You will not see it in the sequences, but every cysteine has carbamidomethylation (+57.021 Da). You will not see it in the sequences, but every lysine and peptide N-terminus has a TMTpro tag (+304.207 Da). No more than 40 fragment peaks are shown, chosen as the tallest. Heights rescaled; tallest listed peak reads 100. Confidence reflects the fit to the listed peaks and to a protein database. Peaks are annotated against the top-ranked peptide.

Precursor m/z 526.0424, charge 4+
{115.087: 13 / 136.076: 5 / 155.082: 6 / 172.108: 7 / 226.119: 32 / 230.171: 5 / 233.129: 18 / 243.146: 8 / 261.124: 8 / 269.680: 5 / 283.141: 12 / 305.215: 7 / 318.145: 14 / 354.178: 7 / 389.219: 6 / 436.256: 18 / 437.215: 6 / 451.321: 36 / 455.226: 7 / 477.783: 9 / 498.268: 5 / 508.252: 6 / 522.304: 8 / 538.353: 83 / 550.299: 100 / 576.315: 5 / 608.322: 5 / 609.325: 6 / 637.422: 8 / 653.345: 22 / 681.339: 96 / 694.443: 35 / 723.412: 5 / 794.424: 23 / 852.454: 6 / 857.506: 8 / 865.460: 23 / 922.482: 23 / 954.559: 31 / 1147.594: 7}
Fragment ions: imm Y = 136.08, internal GP = 155.08, internal PQ = 226.12, internal PY-CO = 233.13, internal PY = 261.12, y2++ = 269.68, internal GPQ = 283.14, whole tag = 305.22, internal PYG = 318.15, internal AGPQ = 354.18, b1+ = 436.26, y1+ = 451.32, y6++ = 477.78, a2+ = 522.30, y2+ = 538.35, b2+ = 550.30, y3+ = 637.42, a3+ = 653.35, b3+ = 681.34, y4+ = 694.44, b4+ = 794.42, y5+ = 857.51, b5+ = 865.46, b6+ = 922.48, y6+ = 954.56, b8+ = 1147.59
Plausible peptides: {"MNMLAGPQPYGVSK": 0.99}
Matched intensity: 88%
Bond coverage: 12 of 13
From protein: 182 kDa tankyrase-1-binding protein (Tnks1bp1, P58871)
Taxon: Mus musculus
Residues whose order the peaks leave open: P7-Q8

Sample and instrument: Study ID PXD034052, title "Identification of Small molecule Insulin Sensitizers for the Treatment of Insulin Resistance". Origin (species): Mus musculus. Proteins were proteolysed with trypsin. The instrument was Orbitrap Eclipse, and the fragmentation method was HCD.